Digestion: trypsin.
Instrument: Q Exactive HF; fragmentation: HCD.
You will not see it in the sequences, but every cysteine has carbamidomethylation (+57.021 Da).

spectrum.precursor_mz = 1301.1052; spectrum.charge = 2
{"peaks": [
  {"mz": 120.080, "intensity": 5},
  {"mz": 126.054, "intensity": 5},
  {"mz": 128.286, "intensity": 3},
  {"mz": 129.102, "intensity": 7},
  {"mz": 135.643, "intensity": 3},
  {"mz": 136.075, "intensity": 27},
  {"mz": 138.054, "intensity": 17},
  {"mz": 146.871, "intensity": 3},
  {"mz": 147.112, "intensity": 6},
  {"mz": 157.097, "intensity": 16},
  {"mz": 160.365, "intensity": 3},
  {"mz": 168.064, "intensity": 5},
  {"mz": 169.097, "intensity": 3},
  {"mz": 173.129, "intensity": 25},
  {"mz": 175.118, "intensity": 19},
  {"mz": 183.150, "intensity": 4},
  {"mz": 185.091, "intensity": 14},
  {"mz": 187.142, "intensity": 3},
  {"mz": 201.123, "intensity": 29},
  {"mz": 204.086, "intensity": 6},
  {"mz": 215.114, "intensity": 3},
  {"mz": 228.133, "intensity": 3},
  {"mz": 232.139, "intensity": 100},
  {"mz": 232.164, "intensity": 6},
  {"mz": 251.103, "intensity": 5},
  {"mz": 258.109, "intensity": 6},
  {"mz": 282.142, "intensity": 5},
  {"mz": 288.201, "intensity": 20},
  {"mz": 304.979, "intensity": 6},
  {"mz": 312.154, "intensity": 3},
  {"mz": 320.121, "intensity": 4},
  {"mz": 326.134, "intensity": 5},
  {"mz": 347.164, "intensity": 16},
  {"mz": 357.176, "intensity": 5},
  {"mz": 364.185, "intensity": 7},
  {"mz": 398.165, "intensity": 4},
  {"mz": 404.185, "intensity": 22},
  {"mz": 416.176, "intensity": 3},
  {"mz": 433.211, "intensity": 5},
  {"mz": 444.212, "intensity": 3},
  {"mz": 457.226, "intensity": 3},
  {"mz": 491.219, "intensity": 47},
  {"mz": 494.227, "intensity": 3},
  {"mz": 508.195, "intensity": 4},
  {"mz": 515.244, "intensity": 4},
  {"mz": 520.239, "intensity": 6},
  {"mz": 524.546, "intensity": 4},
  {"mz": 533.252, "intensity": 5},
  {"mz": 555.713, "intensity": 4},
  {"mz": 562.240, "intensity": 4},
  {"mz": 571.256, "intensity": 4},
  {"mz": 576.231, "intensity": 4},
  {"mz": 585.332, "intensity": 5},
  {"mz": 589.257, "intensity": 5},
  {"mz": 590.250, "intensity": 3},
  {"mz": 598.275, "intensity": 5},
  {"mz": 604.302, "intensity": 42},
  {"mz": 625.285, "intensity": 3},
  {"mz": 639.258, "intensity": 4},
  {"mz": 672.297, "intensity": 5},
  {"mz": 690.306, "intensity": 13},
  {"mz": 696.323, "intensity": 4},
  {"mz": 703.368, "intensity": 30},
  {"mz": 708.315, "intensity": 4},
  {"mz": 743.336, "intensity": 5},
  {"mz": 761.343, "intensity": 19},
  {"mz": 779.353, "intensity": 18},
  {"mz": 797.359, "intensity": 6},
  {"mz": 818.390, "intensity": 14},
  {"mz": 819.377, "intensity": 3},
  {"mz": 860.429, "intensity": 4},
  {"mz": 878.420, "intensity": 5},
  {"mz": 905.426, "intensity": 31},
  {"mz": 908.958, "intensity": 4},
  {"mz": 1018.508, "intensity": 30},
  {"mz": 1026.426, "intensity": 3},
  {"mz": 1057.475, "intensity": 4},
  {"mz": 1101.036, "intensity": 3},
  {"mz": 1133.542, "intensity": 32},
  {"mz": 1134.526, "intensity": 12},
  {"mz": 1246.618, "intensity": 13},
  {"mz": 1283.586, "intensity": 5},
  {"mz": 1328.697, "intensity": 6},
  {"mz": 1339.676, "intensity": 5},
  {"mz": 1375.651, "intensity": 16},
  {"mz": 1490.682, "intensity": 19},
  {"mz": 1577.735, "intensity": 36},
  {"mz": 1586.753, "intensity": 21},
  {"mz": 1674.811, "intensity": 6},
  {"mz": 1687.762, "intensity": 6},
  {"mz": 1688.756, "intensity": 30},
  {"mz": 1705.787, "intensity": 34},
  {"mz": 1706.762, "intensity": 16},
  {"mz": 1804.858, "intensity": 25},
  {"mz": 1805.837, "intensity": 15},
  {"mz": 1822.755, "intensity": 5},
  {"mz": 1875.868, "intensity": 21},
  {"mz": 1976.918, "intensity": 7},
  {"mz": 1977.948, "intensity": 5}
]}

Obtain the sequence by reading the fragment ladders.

For precursor m/z 1301.1052 and charge 2+: neutral mass 2600.196 Da.

y series, C-terminal end first, starting from the mass of water plus a proton (19.018):
y1 175.118: +156.100 = R
y2 232.139: +57.021 = G
y3 347.164: +115.025 = possibly D
y4 404.185: +57.021 = G
y5 491.219: +87.034 = S
y6 604.302: +113.083 = L/I
y7 703.368: +99.066 = V
y8 818.390: +115.022 = D
y9 905.426: +87.036 = S
y10 1018.508: +113.082 = L/I
y11 1133.542: +115.034 = D
y12 1246.618: +113.076 = L/I
y13 1375.651: +129.033 = E
y14 1490.682: +115.031 = D
y16 1705.787: +215.105 = possibly N + T, or Q + S
y17 1804.858: +99.071 = V
Gap between the last y ion and the whole peptide (MH+): 796.35 = a gap (residues unknown)

Take a proton (1.007) as the start and read the b series from the N-terminus:
b2 201.123: +200.116 = possibly L/I + S, or T + V
b3 364.185: +163.062 = Y
b? 625.285: +261.100 = possibly F + N
b? 797.359: +172.074 = possibly A + T

These steps get as far as <gap 200.116>Y<gap 261.100><gap 172.074>V<gap 215.105>DELDLSDVLSG<gap 115.025>GR, leaving the gaps open. I and L are not distinguished.

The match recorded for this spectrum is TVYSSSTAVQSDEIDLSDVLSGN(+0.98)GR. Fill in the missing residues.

TV accounts for the 200.116 gap (calc. 200.116).
SSS accounts for the 261.100 gap (calc. 261.096).
TA accounts for the 172.074 gap (calc. 172.085).
QS accounts for the 215.105 gap (calc. 215.091).
N(+0.98) accounts for the 115.025 gap (calc. 115.027).
Whole peptide: calculated 2600.209 Da, measured 2600.196.

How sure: 0.99
Assigned peaks: Imm-Y at 136.08, a2 at 173.13, y1 at 175.12, b2 at 201.12, y2-NH3 at 215.11, int VQ at 228.13, y2 at 232.14, int YS at 251.10, y3 at 347.16, b3 at 364.19, y4 at 404.19, b4-H2O at 433.21, y5 at 491.22, b5-H2O at 520.24, y6 at 604.30, b6 at 625.29, y7 at 703.37, b7-H2O at 708.32, b8-H2O at 779.35, b8 at 797.36, y8 at 818.39, b9-H2O at 878.42, y9 at 905.43, y10 at 1018.51, y11 at 1133.54, y12 at 1246.62, y13 at 1375.65, y14 at 1490.68, y15 at 1577.74, y16-H2O at 1687.76, y16-NH3 at 1688.76, y16 at 1705.79, y17 at 1804.86, y18 at 1875.87, y19 at 1976.92